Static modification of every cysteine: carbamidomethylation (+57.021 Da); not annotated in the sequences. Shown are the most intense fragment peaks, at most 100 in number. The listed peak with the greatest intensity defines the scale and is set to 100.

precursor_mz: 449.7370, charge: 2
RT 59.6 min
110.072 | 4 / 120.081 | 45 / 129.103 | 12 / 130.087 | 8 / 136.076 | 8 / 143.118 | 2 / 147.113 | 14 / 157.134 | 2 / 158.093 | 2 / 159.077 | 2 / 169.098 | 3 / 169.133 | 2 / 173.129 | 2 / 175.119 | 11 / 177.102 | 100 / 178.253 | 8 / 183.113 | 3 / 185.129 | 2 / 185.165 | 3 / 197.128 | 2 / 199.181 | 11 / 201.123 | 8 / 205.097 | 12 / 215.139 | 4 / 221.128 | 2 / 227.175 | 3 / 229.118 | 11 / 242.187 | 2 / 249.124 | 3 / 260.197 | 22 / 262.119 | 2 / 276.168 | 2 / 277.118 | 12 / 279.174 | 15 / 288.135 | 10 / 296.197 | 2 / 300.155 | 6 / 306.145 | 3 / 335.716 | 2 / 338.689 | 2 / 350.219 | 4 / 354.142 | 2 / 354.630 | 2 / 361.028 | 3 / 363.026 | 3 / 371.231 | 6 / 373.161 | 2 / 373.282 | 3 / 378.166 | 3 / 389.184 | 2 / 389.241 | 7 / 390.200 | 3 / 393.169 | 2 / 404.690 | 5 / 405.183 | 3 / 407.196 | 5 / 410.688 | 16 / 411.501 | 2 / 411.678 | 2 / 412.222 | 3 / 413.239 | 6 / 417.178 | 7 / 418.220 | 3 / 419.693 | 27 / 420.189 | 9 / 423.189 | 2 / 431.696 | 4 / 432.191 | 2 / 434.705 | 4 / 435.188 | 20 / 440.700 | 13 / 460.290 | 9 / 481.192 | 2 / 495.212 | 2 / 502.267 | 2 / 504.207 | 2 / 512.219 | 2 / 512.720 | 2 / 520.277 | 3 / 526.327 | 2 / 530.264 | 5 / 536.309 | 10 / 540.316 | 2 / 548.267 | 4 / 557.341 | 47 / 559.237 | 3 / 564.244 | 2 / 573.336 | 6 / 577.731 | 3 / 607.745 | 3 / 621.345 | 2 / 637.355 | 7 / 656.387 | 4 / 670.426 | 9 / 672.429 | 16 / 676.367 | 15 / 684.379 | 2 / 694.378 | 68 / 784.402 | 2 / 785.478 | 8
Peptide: GFGTFEIK
Assignment confidence: 0.99
Mass error: -0.2 ppm; Matched intensity: 50%; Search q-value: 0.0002; Observed mass: 897.459 Da; Peptide ends: one end was not made by the enzyme
Peaks accounted for: 147.113 (y1+ +K), 260.197 (y2+ +I), 389.241 (y3+ +E), 536.309 (y4+ +F), 637.355 (y5+ +T), 694.378 (y6+ +G), 205.097 (b2+ +GF), 262.119 (b3+ +G), 129.103 (y1-H2O+), 130.087 (y1-NH3+), 242.187 (y2-H2O+), 371.231 (y3-H2O+), 676.367 (y6-H2O+), 338.689 (y6-H2O++), 412.222 (y7-H2O++), 177.102 (a2+), 159.077 (GT internal), 221.128 (TF-CO internal), 249.124 (TF internal), 277.118 (FE internal), 288.135 (FGT-H2O internal), 306.145 (FGT internal), 378.166 (TFE internal), 390.200 (FEI internal), 435.188 (GTFE internal), 120.081 (imm(F))

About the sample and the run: Derived from Moorella thermoacetica ATCC 39073. Sample conditions: strain: ATCC 39073. The proteins had been digested by trypsin. Mass spectrometer: Orbitrap Fusion Lumos. Fragmentation method: HCD.